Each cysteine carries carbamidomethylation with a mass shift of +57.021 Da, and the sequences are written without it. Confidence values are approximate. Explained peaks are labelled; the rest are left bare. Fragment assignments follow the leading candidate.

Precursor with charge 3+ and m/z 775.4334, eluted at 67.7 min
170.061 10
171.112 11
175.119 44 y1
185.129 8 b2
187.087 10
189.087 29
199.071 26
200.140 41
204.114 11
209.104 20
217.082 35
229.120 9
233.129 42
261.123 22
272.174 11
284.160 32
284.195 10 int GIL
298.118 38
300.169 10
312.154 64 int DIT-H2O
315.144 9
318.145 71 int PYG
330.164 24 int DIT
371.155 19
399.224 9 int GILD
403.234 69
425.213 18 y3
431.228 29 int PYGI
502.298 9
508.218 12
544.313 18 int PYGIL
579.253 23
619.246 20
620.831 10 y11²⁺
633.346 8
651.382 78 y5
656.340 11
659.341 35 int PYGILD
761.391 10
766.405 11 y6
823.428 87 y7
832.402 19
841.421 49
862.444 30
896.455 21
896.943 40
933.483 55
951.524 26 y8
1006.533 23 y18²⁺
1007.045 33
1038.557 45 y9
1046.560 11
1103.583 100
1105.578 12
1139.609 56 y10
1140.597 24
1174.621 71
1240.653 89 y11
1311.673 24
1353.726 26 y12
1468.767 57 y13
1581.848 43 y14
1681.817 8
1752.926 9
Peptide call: LAKPYGILDITTSKGDLLYSR [99%]
Mods: none
Theoretical neutral mass: 2323.2787 Da
Precursor error: -0.2 ppm
Cleavages seen: 14 of 20
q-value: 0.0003
Protein: Penicillin-binding protein 1A (SAMN04488557_1438, A0A1I7NB73)
Protein positions: 519-539
Neutral mass: 2323.278 Da
Order taken from the database: L1-A2, P4-I7, Y19-S20

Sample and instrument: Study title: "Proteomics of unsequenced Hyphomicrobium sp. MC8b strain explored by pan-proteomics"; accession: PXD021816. The sample under study is from Hyphomicrobium sp. MC8b. Recorded for this sample: strain: MC8b; material: cells; medium: mineral minimal medium; time: exponential phase; genome: PRJEB40967. Digestion: trypsin. MS/MS acquired on Q Exactive HF.